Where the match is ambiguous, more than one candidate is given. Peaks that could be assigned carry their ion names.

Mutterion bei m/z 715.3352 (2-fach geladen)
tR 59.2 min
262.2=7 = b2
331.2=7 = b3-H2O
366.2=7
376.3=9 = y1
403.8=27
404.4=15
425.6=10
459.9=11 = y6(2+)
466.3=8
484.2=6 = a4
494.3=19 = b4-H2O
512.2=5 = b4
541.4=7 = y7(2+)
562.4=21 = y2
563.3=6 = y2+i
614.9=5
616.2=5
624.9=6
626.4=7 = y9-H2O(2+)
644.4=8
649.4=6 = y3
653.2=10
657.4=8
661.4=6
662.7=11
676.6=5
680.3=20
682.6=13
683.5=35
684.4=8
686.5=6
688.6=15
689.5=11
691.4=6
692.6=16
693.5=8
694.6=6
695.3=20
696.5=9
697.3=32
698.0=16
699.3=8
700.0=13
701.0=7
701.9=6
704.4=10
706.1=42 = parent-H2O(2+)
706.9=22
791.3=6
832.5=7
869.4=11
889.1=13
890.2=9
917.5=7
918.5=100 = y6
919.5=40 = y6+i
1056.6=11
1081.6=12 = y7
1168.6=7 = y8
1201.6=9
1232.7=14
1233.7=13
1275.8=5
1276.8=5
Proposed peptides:
1) C[Carbamidomethyl]TSYPDGSWK[TMT6plex]: firm, 99%
Formula: C60[13C]4H93N14[15N]O20S; Precursor mass error: +0.8 ppm; Bonds covered: 6 of 9; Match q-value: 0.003; Protein match: Thrombospondin-1 (THBS1, P07996); Position in protein: 562-571; Protein's organism: Homo sapiens; Residues the ladder does not order: C1-T2, P5-G7

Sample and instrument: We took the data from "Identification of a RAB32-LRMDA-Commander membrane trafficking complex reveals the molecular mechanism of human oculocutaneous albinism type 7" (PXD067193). The biological source of the sample is Homo sapiens. Experimental condition: material: GFP-trap pulldown from cultured cells; treatment: GFP-trap pull-down; method: TMT 10plex, high-pH fractionated, SPS-MS3, Proteome Discoverer result file. Digestion was done with trypsin. Peptides were fragmented with CID. MS2 resolution: low (0.5 m/z tolerance).